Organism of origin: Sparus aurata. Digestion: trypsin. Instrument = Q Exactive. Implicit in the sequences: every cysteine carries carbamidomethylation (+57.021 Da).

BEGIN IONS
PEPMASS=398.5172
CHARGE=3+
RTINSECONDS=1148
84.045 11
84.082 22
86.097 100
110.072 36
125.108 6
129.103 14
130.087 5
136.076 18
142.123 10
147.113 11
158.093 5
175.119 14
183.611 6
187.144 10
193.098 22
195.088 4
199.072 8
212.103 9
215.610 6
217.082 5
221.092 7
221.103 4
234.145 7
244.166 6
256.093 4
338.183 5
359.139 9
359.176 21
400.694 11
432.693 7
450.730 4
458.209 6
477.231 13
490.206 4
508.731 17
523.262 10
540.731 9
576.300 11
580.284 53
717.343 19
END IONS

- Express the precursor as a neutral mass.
  1192.530 Da, i.e. (m/z − 1.00728) × 3.

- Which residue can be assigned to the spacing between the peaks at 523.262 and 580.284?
  They sit 57.022 apart, and that matches glycine (G) (residue mass 57.021).

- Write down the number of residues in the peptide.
  Number of residues: 10.

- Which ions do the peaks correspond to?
  175.12 y1
338.18 y2
523.26 y4
580.28 y5
717.34 y6
359.18 y6++
432.69 y7++
490.21 y8++
540.73 y9++
158.09 y1-NH3
400.69 y7-CH4SO++
458.21 y8-CH4SO++
508.73 y9-CH4SO++
187.14 a2
195.09 int(HG)
199.07 int(TD-H2O)
217.08 int(TD)
86.10 imm L/I
110.07 imm H
136.08 imm Y

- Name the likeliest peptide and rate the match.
  LTDM(ox)HGNAYR (99%)

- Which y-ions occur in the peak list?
  y1, y2, y4, y5, y6, y7, y8 and y9.

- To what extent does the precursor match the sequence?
  m/z calculated: 398.5171. Resulting error: +0.2 ppm.